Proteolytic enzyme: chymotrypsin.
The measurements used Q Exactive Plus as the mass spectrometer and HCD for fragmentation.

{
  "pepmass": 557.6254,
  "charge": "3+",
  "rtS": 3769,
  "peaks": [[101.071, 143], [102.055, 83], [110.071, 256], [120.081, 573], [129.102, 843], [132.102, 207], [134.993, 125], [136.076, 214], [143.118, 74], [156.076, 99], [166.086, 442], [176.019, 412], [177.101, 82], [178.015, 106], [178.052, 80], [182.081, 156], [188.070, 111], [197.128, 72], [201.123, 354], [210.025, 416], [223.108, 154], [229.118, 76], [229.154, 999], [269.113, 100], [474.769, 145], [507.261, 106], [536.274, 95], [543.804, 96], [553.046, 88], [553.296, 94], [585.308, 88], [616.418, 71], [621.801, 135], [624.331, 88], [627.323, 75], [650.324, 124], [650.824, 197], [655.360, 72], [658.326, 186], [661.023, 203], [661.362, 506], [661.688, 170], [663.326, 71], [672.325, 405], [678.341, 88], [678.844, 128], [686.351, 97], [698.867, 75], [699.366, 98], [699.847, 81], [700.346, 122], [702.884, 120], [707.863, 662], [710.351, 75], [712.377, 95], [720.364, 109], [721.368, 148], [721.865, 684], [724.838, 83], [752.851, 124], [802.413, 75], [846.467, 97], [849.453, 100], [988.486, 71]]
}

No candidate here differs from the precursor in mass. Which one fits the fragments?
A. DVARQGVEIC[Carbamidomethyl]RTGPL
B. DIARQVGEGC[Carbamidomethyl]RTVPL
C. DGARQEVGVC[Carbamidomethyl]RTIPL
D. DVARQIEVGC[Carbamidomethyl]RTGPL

Chosen: B (DIARQVGEGC[Carbamidomethyl]RTVPL). The b and y ions that match come to 4 for A, 9 for B, 3 for C and 4 for D.

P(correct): 0.99
Peaks accounted for:
| m/z | ion |
|---|---|
| 101.07 | imm. Q |
| 102.06 | imm. E |
| 132.10 | y1 |
| 201.12 | a2 |
| 229.12 | b2 |
| 229.15 | y2 |
| 621.80 | b11^2 |
| 663.33 | b12-H2O^2 |
| 672.33 | b12^2 |
| 686.35 | y12^2 |
| 721.87 | b13^2 |
| 802.41 | y7 |
| 988.49 | y9 |